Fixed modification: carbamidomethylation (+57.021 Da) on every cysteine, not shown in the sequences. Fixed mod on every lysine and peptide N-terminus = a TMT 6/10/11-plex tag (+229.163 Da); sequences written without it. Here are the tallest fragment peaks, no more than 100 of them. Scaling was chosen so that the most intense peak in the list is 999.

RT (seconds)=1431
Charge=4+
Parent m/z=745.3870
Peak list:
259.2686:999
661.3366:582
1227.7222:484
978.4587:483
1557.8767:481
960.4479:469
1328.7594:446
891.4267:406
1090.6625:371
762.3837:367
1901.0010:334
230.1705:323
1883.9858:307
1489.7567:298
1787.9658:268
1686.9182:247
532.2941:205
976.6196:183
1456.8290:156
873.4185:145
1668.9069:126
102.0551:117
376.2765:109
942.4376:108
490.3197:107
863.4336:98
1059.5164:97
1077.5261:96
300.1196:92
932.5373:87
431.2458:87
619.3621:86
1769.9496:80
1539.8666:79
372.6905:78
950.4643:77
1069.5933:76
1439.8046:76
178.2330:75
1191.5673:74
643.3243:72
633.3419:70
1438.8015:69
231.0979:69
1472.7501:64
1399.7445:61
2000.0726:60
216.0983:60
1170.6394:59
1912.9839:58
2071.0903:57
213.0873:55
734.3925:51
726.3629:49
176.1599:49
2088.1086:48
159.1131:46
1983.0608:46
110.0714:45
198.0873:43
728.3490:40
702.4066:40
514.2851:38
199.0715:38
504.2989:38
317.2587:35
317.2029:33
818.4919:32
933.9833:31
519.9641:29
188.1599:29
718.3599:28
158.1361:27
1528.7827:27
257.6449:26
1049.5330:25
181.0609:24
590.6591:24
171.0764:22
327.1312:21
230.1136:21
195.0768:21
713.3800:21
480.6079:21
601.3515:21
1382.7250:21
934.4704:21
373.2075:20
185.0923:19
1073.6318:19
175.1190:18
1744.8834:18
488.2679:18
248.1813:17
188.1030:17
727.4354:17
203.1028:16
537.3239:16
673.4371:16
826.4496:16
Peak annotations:
mz,ion
661.3366,b4
1227.7222,y6
978.4587,b7
1557.8767,y9
960.4479,b7-H2O
1328.7594,y7
891.4267,b6
1090.6625,y5
762.3837,b5
230.1705,tag ion
1883.9858,y12-H2O
1787.9658,y11
1686.9182,y10
532.2941,b3
976.6196,y4
1456.8290,y8
873.4185,b6-H2O
1668.9069,y10-H2O
102.0551,imm(E)
376.2765,y1
490.3197,y2
863.4336,a6
1059.5164,b8-H2O
1077.5261,b8
431.2458,b2
619.3621,y3
1769.9496,y11-H2O
1539.8666,y9-H2O
950.4643,a7
1439.8046,y8-NH3
1191.5673,b9
643.3243,b4-H2O
633.3419,a4
231.0979,internal TE
216.0983,internal NT
2071.0903,y14-NH3
213.0873,internal TE-H2O
734.3925,a5
2088.1086,y14
1983.0608,y13-H2O
110.0714,imm(H)
198.0873,internal NT-H2O
514.2851,b3-H2O
504.2989,a3
317.2029,b1
519.9641,y9(3+)
1049.5330,a8
230.1136,internal TQ
601.3515,y3-H2O
1073.6318,y5-NH3
188.1030,internal NT-CO
203.1028,internal TE-CO
537.3239,y5-NH3(2+)
Call: SNTETESVNTETQTHNKENK 99%
Formula: C114[13C]12H207N32[15N]3O47; Precursor mass error: -0.3 ppm; Share of listed intensity explained: 71%; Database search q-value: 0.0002; Protein match: Uncharacterized protein YozQ (yozQ, Q7WY68); Position in protein: 31-50; Order taken from the database: none

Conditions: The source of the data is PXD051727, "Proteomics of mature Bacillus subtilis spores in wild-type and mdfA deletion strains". Organism of origin: Bacillus subtilis PY79. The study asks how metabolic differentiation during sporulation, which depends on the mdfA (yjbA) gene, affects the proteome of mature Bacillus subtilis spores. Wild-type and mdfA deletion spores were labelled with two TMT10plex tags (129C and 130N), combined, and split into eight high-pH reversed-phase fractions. Sample conditions: strain: PY79; material: mature spores; extract: high pH reversed-phase peptide fraction; fraction: 2. Proteins were cut into peptides with trypsin. Which instrument? Orbitrap Fusion.